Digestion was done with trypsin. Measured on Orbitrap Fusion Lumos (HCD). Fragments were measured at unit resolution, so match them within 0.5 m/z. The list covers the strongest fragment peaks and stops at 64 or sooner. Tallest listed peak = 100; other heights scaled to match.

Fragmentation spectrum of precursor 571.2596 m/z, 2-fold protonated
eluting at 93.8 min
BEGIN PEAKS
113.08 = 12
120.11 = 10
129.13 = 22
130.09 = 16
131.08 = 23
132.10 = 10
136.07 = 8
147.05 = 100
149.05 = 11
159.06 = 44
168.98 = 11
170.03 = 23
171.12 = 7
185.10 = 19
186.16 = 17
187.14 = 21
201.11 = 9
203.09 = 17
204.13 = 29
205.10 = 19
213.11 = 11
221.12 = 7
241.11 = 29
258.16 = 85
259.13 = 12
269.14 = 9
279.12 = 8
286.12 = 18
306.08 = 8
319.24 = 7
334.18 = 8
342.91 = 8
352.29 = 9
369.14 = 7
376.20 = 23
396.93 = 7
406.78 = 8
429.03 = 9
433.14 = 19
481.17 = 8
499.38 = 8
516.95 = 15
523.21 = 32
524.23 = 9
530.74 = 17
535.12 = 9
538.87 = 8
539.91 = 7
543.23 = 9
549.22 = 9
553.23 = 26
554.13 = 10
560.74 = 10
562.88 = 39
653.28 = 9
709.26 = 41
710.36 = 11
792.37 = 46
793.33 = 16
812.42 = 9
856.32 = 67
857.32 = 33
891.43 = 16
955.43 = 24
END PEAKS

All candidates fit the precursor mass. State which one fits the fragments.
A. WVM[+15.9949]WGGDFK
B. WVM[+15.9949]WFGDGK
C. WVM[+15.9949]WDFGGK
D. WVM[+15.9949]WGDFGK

Option: B; peptide: WVM[+15.9949]WFGDGK. Match counts for b and y ions: 8 for A, 11 for B, 9 for C and 9 for D.

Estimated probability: 99%
Peaks accounted for:
y1: 147.05
y2: 204.13
y3: 319.24
y4: 376.20
y5: 523.21
y6: 709.26
y7: 856.32
y8: 955.43
b2: 286.12
b3: 433.14
y1-H2O: 129.13
a2: 258.16
imm. F: 120.11
y5 isotope: 524.23
y6 isotope: 710.36
y7 isotope: 857.32